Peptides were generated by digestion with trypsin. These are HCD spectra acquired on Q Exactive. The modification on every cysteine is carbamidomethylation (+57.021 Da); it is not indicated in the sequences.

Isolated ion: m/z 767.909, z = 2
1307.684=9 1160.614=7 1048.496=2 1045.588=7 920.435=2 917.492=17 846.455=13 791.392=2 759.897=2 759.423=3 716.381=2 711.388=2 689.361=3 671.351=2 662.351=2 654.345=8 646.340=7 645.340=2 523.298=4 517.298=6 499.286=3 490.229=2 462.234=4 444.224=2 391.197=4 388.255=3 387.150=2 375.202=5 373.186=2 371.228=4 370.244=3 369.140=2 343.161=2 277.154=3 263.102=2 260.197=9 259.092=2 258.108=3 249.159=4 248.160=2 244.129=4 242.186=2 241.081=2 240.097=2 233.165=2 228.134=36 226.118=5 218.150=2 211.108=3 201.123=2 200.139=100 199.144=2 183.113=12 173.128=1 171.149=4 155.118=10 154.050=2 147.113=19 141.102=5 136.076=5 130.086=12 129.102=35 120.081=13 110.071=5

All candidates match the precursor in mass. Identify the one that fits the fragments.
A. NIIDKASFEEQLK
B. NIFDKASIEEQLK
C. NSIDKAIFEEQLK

NIFDKASIEEQLK, labeled B.

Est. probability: 0.99
Peak assignments: {"imm(F)": 120.081, "y1-H2O+": 129.102, "y1-NH3+": 130.086, "y1+": 147.113, "SI-CO internal": 173.128, "SI-H2O internal": 183.113, "a2+": 200.139, "SI internal": 201.123, "b2-NH3+": 211.108, "b2+": 228.134, "EQ-H2O internal": 240.097, "EE-H2O internal": 241.081, "y2-H2O+": 242.186, "DK internal": 244.129, "EQ internal": 258.108, "EE internal": 259.092, "y2+": 260.197, "FD internal": 263.102, "EEQ-H2O internal": 369.140, "y3-H2O+": 370.244, "y3-NH3+": 371.228, "b3+": 375.202, "EEQ internal": 387.150, "y3+": 388.255, "FDK internal": 391.197, "a4+": 462.234, "b4+": 490.229, "y4-H2O+": 499.286, "y4+": 517.298, "y9++": 523.298, "y11-H2O++": 645.340, "y5+": 646.340, "y11++": 654.345, "b6-H2O+": 671.351, "b6+": 689.361, "y6+": 759.423, "y7+": 846.455, "y8+": 917.492, "y9+": 1045.588, "y10+": 1160.614, "y11+": 1307.684}